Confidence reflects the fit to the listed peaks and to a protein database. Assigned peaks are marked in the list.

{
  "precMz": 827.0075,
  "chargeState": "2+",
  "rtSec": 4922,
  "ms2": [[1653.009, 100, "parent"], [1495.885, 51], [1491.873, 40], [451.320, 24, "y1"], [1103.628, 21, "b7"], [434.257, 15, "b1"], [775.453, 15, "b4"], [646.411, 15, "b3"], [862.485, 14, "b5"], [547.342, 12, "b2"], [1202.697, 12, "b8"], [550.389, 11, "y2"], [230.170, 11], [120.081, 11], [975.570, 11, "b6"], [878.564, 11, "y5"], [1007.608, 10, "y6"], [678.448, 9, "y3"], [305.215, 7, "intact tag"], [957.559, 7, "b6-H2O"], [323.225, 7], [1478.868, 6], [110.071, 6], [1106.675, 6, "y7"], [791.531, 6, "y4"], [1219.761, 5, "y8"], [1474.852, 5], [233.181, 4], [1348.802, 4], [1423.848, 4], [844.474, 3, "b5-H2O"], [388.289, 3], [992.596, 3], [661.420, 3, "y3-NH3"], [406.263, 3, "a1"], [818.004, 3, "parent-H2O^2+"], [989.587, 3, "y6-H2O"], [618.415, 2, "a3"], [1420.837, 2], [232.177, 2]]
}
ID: (tmtpro)-ELVESLQVK(tmtpro)
Confidence: 0.99
Monoisotopic mass: 1652.0006 Da
Bond coverage: 8 of 8
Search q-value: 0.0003
Protein match: Spermatogenesis-associated protein 2 (Spata2, Q66HP6)
Location: 145-153
Measured neutral mass: 1652.000 Da
Residues the ladder does not order: none

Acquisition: Source species: Rattus norvegicus. The sample: material: hippocampus; time: young adult (8 weeks old at start); tmt mix: ethanol gavage and water gavage rats; fraction: 4. Digest: trypsin. The data come from Q Exactive HF.